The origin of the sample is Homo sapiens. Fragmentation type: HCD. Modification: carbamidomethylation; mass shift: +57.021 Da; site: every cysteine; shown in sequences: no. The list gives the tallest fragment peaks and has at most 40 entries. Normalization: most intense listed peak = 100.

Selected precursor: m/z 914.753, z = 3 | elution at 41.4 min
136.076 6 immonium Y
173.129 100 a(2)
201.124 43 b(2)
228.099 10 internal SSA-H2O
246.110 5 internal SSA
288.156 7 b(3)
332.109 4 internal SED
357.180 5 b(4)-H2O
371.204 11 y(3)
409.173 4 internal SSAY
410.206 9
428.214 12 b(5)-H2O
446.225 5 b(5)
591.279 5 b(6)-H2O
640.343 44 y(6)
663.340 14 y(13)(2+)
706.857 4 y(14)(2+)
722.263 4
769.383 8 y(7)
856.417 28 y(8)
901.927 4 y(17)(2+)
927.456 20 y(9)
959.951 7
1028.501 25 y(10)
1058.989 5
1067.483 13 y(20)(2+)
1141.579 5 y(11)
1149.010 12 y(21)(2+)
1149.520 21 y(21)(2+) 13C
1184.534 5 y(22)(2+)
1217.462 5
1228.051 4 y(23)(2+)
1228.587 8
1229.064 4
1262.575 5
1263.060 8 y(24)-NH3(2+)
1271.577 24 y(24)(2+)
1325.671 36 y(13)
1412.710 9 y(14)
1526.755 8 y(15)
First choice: TVSSAYSEDFENSPSLTASEPTAHSK
Est. probability: 99%
Could also be: n/a
PTMs: none
Calculated monoisotopic mass: 2741.2304 Da
Cleavages seen: 16 of 25
Protein match: Uncharacterized protein C19orf44 (C19orf44, Q9H6X5)